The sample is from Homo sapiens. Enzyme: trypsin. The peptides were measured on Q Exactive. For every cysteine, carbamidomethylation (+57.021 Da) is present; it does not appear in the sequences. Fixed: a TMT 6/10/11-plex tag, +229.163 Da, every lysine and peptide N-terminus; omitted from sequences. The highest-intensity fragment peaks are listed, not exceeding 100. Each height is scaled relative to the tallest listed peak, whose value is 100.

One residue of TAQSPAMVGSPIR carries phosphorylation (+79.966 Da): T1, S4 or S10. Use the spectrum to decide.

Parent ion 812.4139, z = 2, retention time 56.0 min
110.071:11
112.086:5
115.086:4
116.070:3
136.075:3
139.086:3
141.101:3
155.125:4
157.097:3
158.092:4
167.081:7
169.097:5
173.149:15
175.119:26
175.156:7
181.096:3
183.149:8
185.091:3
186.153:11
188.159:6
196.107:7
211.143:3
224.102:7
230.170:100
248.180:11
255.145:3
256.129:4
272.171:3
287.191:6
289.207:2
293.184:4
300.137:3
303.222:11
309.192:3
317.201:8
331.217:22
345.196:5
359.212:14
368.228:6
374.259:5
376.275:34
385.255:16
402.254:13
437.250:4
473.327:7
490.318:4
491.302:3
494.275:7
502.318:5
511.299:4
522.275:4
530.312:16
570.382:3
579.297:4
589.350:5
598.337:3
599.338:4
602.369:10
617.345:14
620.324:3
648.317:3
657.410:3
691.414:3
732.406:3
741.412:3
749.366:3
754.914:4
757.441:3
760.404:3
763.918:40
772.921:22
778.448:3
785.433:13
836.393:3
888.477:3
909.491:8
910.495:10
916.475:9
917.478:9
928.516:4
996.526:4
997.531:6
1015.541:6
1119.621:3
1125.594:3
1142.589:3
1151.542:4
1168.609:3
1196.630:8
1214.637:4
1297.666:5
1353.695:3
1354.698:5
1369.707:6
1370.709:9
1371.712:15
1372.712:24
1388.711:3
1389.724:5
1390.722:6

The answer is S10, corresponding to TAQSPAMVGS(+79.97)PIR. Ion(s) b4 at 617.345, b6 at 785.433 and b7 at 916.475: match for S10, no match for S4. A modification at S10 accounts for b1 at 331.217, b3 at 530.312 and b4 at 617.345, whereas one at T1 does not.

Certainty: firm
Fragment ions:
112.09 → imm. R-NH3
158.09 → y1-NH3
175.12 → y1
230.17 → tag ion
256.13 → int SPA
300.14 → int PAM
303.22 → a1
331.22 → b1
368.23 → y3-NH3
374.26 → a2
385.26 → y3
402.25 → b2
502.32 → a3
511.30 → y5-H3PO4
530.31 → b3
589.35 → a4
599.34 → b4-H2O
617.35 → b4
741.41 → y7-H3PO4
757.44 → a6
785.43 → b6
888.48 → a7
909.49 → y9-H3PO4
916.48 → b7
917.48 → b7 M+1
996.53 → y10-H3PO4
997.53 → b8-H2O
1015.54 → b8